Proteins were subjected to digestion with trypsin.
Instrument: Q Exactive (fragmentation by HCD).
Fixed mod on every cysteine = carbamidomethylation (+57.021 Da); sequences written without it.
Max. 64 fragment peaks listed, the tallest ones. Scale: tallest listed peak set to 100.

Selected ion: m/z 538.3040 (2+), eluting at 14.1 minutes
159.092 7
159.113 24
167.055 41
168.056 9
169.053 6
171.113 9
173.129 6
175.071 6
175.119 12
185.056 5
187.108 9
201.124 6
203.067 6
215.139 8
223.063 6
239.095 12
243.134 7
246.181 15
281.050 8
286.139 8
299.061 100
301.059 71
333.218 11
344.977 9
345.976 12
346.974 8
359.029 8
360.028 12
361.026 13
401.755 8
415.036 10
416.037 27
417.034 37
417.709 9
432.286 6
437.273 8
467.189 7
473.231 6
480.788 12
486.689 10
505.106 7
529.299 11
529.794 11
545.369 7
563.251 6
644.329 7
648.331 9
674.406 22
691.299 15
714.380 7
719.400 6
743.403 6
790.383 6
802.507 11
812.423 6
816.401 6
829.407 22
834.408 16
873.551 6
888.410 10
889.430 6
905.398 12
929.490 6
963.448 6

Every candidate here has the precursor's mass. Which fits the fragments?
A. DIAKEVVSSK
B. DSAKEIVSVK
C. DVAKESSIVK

Choice B (DSAKEIVSVK).

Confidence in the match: 0.99
Peak assignments: a2+ at 175.071, b2-H2O+ at 185.056, b2+ at 203.067, y2+ at 246.181, y3+ at 333.218, y7++ at 401.755, y4+ at 432.286, y8++ at 437.273, y9++ at 480.788, precursor-H2O++ at 529.299, precursor-NH3++ at 529.794, y5+ at 545.369, b6+ at 644.329, y6+ at 674.406, b7+ at 743.403, y7+ at 802.507, b8-H2O+ at 812.423, y8+ at 873.551, b9+ at 929.490